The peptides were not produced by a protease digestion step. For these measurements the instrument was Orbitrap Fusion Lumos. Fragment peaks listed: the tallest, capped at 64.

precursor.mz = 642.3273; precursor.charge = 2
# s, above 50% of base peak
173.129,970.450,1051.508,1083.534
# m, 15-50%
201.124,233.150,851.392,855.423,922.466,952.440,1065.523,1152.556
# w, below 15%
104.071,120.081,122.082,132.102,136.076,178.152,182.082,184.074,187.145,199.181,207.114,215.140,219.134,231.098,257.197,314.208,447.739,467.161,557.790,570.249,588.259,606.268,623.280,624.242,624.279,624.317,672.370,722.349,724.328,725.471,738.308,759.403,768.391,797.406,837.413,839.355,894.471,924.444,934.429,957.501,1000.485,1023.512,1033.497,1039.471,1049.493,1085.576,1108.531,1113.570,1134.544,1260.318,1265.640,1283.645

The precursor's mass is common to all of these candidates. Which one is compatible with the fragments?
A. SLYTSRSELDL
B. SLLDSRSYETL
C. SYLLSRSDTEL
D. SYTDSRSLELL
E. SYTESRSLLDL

Answer: B

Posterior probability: 0.99
Identified fragments:
y9 1083.534
b9 1051.508
y8 970.450
a2 173.129
b2 201.124
y7 855.423
y8-H2O 952.440
y2 233.150
b10 1152.556
y9-H2O 1065.523
b8 922.466
parent 1283.645
y1 132.102
a9 1023.512
b10-H2O 1134.544
immonium Y 136.076
b7 759.403
b3 314.208
a8 894.471
y2-H2O 215.140
y6 768.391
b6 672.370
y7-H2O 837.413
b9-H2O 1033.497
ET internal 231.098